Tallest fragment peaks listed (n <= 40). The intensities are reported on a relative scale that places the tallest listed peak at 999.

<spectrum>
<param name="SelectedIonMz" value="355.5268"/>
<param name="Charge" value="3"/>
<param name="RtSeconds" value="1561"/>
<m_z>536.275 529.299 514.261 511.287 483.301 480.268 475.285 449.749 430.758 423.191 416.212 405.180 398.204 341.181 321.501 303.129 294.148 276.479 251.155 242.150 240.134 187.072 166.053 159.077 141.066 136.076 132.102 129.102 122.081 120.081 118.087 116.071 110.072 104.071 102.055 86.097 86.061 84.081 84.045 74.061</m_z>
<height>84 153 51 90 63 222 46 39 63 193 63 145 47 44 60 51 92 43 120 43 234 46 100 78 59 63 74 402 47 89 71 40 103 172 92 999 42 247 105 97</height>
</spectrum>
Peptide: GEKTLIEKM[Oxidation] 99%
Formula: C45H81N11O16S | Precursor mass error: +0.2 ppm | Bond coverage: 6 of 8 | Order not shown by the fragments: G1-E2, K3-T4
What each peak is: 86.097 imm L/I | 84.081 imm K-NH3 | 423.191 y3+ | 529.299 b5+ | 405.180 y3-H2O+ | 84.045 imm E-H2O | 166.053 y1+ | 74.061 imm T | 294.148 y2+ | 102.055 imm E | 511.287 b5-H2O+ | 536.275 y4+ | 159.077 a2+ | 416.212 b4+ | 398.204 b4-H2O+ | 187.072 b2+

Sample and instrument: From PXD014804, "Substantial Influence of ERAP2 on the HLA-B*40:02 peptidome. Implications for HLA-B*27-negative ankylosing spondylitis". Organism(s): Homo sapiens. The sample: strain: HMy2.C1R transfected with HLA-B*40:02; material: B lymphoblastoid cells; extract: HLA class I-bound peptides (W6/32 immunoaffinity, acid elution). Note that the peptides were measured with no protease digestion. Acquisition details: instrument Q Exactive, fragmentation HCD.